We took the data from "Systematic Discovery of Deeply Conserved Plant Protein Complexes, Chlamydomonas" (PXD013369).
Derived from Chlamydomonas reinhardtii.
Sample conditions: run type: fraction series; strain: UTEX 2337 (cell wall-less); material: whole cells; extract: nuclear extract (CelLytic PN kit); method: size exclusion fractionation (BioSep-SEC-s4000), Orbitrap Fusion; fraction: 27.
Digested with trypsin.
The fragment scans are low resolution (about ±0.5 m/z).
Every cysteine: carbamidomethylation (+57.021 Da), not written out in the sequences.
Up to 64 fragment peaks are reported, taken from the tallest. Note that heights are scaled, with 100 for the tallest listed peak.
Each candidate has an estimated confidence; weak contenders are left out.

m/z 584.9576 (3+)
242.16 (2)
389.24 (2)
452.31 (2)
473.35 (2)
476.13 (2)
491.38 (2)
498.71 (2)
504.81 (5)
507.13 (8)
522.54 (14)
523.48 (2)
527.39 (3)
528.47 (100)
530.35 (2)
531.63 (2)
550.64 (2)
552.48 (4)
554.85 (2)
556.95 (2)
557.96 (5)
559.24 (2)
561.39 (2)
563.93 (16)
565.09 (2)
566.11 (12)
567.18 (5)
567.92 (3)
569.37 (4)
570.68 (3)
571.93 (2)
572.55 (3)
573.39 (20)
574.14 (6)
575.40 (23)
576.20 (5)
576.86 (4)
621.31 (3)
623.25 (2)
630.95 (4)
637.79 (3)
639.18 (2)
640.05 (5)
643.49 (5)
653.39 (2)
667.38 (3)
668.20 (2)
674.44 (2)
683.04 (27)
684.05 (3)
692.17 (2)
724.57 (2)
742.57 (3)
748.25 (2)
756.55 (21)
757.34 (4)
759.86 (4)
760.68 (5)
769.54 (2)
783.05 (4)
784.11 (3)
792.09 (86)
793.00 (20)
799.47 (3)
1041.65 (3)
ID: GIAM(ox)SM(ox)GQQLDKNTVK
Match confidence: 0.90
Modified residues: oxidation on M4 and oxidation on M6
Calculated monoisotopic mass: 1751.8546 Da
Bond coverage: 4 of 15
Source protein: Translation initiation factor IF-2, chloroplastic (CHLRE_07g341850v5, A0A2K3DKN2)
Protein positions: 385-400
Protein's organism: Chlamydomonas reinhardtii
What each peak is: b4 389.24; y14^3 or y9-H2O^2 528.47; y10^2 or y15^3 566.11; b6 623.25; y12^2 683.04; y13^2 756.55; y14^2 792.09; y7-H2O 799.47